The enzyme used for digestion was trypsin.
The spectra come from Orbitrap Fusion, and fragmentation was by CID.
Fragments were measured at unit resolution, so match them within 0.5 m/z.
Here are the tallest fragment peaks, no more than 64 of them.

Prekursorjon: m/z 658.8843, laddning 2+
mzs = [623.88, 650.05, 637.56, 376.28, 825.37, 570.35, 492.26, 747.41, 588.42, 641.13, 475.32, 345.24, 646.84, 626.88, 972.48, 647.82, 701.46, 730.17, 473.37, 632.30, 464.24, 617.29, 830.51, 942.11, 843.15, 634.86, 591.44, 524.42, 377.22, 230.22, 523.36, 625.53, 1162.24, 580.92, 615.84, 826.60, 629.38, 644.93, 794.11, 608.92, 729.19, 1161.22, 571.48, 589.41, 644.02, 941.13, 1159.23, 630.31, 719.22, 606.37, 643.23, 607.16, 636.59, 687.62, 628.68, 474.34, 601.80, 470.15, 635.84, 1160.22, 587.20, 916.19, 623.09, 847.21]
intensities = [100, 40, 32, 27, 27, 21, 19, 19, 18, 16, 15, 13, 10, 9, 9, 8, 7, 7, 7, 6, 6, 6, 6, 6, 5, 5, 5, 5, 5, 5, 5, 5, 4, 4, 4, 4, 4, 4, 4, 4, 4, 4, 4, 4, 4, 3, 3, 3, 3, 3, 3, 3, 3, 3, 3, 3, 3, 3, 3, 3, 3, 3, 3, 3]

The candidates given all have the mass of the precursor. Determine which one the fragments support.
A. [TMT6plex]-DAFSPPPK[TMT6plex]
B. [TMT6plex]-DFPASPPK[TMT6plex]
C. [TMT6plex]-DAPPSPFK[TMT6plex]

B, [TMT6plex]-DFPASPPK[TMT6plex]. Matching the b and y ions to the spectrum gives 8 for A, 10 for B and 6 for C.

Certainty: 0.99
Ions assigned:
  345.24 b_1
  376.28 y_1
  377.22 y_1 M+1
  464.24 a_2
  473.37 y_2
  492.26 b_2
  570.35 y_3
  571.48 y_3 M+1
  650.05 p-H2O^2
  747.41 b_5
  825.37 y_6
  972.48 y_7